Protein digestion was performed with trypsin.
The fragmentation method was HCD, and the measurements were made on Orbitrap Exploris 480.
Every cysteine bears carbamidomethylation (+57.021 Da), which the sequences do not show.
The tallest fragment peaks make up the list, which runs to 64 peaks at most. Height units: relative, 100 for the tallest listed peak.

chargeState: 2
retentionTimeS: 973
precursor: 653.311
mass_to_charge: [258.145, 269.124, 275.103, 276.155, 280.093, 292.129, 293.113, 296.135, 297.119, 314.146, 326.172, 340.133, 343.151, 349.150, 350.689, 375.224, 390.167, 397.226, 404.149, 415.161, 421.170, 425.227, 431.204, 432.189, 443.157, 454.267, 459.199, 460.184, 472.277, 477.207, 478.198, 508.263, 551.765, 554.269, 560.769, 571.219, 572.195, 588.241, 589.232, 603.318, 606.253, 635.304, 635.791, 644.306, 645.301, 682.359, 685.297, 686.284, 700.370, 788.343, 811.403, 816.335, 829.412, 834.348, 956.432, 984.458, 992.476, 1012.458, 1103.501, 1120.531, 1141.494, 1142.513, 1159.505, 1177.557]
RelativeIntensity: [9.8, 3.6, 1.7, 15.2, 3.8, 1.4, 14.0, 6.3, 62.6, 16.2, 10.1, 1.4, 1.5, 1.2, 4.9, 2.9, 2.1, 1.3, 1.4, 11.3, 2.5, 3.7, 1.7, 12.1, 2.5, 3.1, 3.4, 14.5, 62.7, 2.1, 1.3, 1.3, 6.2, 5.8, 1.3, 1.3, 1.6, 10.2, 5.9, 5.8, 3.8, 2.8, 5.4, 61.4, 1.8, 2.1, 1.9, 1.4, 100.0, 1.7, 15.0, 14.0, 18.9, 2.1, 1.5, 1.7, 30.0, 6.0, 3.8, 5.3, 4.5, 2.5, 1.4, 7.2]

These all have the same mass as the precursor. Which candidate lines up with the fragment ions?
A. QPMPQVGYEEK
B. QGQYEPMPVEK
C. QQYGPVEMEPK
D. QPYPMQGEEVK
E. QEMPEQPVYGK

B, that is, QGQYEPMPVEK.

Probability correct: 99%
Fragment ions: 258.145 y2-H2O+, 275.103 internal YE-H2O, 276.155 y2+, 292.129 internal QY, 293.113 internal YE, 296.135 b3-H2O+, 297.119 b3-NH3+, 314.146 b3+, 326.172 internal PVE, 349.150 internal GQY, 350.689 y6++, 375.224 y3+, 390.167 internal YEP, 421.170 internal QYE, 454.267 y4-H2O+, 459.199 b4-H2O+, 460.184 b4-NH3+, 472.277 y4+, 477.207 b4+, 551.765 y9-H2O++, 554.269 internal PMPVE, 560.769 y9++, 588.241 b5-H2O+, 603.318 y5+, 606.253 b5+, 644.306 prec-H2O++, 682.359 y6-H2O+, 685.297 b6-H2O+, 686.284 b6-NH3+, 700.370 y6+, 811.403 y7-H2O+, 816.335 b7-H2O+, 829.412 y7+, 834.348 b7+, 992.476 y8+, 1012.458 b9-H2O+, 1103.501 y9-NH3+, 1120.531 y9+, 1141.494 b10-H2O+, 1159.505 b10+, 1177.557 y10+